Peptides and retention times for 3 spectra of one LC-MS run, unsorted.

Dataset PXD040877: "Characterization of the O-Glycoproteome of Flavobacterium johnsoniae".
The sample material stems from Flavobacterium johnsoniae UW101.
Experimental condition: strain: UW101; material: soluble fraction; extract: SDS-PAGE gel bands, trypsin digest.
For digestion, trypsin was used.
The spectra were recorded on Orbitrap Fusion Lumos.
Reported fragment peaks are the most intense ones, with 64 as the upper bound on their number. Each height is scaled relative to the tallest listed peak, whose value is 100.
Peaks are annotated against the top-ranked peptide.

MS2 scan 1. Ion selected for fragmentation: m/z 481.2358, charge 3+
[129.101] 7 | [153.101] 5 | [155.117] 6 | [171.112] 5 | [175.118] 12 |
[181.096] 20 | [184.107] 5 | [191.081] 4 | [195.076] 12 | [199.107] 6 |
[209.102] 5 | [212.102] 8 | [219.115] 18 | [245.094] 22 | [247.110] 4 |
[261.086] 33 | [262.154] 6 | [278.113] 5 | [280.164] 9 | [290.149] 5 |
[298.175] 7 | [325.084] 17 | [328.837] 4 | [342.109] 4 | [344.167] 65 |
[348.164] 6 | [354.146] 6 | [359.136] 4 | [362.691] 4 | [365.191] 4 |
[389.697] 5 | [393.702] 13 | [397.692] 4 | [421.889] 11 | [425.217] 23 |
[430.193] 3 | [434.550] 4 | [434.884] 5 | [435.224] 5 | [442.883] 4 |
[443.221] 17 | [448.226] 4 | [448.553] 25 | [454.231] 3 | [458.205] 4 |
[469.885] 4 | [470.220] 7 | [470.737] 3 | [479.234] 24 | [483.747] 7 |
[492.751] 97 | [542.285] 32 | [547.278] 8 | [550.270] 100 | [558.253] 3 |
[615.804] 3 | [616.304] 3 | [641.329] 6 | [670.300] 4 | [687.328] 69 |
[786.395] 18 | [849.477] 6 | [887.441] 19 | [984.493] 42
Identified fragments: int PT-28 171.112, y1 175.118, int PT-18 181.096, a2 184.107, b2-17 195.076, int PT 199.107, int HA 209.102, b2 212.102, int M[Oxidation]V-28 219.115, int PM[Oxidation] 245.094, int M[Oxidation]V 247.110, int VPT-18 280.164, int VPT 298.175, b3-17 342.109, y5^2 344.167, y2-17 348.164, b3 359.136, y2 365.191, y6^2 393.702, y7-18^2 435.224, y11^3 443.221, b4 458.205, y3 479.234, y8-18^2 483.747, y8^2 492.751, y9^2 542.285, y4 550.270, y10^2 615.804, y10^2+i 616.304, int PM[Oxidation]VPTV 641.329, y5-17 670.300, y5 687.328, y6 786.395, y7 887.441, y8 984.493
Suggested sequence: NPM[Oxidation]VPTVHANW[Trp->Kynurenin]R - 90%
Recorded at 25.7 min

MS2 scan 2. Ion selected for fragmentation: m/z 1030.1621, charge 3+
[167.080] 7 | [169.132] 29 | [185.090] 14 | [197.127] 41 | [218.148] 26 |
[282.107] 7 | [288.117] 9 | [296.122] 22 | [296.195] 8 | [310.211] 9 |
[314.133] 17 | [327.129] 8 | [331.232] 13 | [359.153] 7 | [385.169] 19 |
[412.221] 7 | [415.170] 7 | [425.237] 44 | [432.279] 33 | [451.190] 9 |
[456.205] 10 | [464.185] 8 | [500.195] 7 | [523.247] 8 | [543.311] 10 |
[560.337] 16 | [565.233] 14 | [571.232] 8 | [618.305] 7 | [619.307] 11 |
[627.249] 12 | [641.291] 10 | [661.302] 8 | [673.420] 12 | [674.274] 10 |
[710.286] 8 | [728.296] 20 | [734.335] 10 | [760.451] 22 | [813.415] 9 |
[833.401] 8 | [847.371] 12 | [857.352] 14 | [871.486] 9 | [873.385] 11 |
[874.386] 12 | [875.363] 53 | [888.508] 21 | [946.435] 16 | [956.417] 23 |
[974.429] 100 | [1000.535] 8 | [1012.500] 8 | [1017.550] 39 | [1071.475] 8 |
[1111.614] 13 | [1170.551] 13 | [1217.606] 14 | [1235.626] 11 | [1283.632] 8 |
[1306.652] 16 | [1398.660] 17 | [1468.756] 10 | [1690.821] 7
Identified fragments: int PS-18 167.080, int VP-28 169.132, int PS 185.090, int VP 197.127, y2 218.148, int SEA 288.117, b3-18 296.122, int VPV 296.195, int PVL 310.211, b3 314.133, y3 331.232, int SEAA 359.153, int PSEA 385.169, int HNY 415.170, int PVLD 425.237, y4 432.279, b4 451.190, int PSEAA 456.205, int PDHN 464.185, y5-17 543.311, y5 560.337, b5 565.233, int PDHNY 627.249, y6 673.420, int PSEAAW[Dioxidation] 674.274, b6-18 710.286, b6 728.296, y7 760.451, a7 847.371, b7-18 857.352, y8-17 871.486, b7 875.363, y8 888.508, a8 946.435, b8-18 956.417, b8 974.429, y9 1017.550, b9 1071.475, b10 1170.551, y10-18 1217.606, y10 1235.626, b11 1283.632, y11 1306.652, b12 1398.660, y15 1690.821
Suggested sequence: TPDHNYFVPVLDPSEAAW[Dioxidation]EQSLQTLAK - 90%
Recorded at 41.7 min

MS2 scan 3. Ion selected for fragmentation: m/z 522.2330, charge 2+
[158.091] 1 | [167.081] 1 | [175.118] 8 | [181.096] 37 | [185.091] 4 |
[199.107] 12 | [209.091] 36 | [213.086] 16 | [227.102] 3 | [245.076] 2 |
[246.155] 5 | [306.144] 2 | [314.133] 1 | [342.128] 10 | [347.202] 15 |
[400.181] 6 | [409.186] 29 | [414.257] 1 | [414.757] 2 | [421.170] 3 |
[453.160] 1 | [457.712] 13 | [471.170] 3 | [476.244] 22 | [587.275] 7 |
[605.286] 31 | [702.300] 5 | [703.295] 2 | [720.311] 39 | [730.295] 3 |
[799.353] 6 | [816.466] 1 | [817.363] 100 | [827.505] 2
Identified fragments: y1-17 158.091, y1 175.118, int PD-28 185.091, a2 199.107, b2-18 209.091, int PD 213.086, b2 227.102, int DE 245.076, y2 246.155, b3-18 306.144, int PDE 342.128, y3 347.202, y7-18^2 400.181, y7^2 409.186, b4-18 421.170, y8^2 457.712, int PDEE 471.170, y4 476.244, y5-18 587.275, y5 605.286, y6-18 702.300, y6 720.311, y7-18 799.353, y7 817.363
Suggested sequence: EPPDEETAR - 99%
Recorded at 19.8 min